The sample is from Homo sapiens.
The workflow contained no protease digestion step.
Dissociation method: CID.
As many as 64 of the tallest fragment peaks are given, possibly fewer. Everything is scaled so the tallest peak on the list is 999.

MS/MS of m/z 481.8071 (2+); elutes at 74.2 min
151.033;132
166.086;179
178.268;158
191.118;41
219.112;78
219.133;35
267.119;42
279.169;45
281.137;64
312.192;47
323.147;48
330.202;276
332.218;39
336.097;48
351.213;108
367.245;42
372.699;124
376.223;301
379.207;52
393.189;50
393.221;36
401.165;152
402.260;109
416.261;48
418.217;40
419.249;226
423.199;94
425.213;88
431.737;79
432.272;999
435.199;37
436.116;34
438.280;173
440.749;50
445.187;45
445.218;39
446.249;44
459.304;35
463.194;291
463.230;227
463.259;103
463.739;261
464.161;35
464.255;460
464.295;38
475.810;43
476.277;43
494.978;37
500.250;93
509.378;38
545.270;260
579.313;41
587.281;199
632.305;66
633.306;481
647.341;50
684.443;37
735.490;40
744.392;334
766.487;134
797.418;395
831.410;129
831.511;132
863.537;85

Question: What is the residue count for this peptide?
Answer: 8 amino acid residues.

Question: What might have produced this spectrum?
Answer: VPLKVFFI [0.95]

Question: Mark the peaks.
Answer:
- y2, 279.17
- b7^2, 416.26
- y7^2, 432.27
- b6, 684.44
- y6, 766.49
- b7, 831.51
- y7, 863.54
Probable co-eluting peptide: NYPGLSISL [z=2] - y2 219.13, y3 332.22, y4 419.25, b5 545.27, b6 632.31